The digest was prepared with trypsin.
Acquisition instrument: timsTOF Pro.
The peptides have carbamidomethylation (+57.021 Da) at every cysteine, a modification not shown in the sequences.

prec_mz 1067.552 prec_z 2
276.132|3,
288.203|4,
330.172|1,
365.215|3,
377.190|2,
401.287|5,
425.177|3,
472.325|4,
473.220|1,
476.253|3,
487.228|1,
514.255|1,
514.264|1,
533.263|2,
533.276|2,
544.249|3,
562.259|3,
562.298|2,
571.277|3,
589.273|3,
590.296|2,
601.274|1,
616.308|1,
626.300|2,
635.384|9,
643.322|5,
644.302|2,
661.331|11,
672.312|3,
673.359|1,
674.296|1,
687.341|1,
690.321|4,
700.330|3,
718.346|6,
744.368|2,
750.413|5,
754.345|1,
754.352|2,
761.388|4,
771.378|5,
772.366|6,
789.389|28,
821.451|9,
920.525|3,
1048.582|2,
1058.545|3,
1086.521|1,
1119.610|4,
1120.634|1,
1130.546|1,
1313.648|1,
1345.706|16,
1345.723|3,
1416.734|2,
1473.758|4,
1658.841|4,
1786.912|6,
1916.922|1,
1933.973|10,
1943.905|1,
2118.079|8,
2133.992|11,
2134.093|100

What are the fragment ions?
m/z 276.132: int(FQ)
m/z 288.203: y2
m/z 401.287: y3
m/z 472.325: y4
m/z 476.253: b4
m/z 533.276: b5
m/z 562.298: a6
m/z 590.296: b6
m/z 616.308: y11-NH3++
m/z 635.384: y5
m/z 643.322: b7-H2O
m/z 644.302: b7-NH3
m/z 661.331: b7
m/z 673.359: y12++
m/z 700.330: b8-H2O
m/z 718.346: b8
m/z 750.413: y6
m/z 761.388: a9
m/z 771.378: b9-H2O
m/z 772.366: b9-NH3
m/z 789.389: b9
m/z 821.451: y7
m/z 920.525: y8
m/z 1048.582: y9
m/z 1058.545: parent-H2O++
m/z 1086.521: b12
m/z 1119.610: y10
m/z 1313.648: b14
m/z 1345.706: y12
m/z 1416.734: y13
m/z 1473.758: y14
m/z 1658.841: y17
m/z 1786.912: y18
m/z 1916.922: y19-NH3
m/z 1933.973: y19
m/z 2134.093: parent

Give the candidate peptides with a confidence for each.
VTFQGGAGAPEAQVADYALLR, almost certain, 99%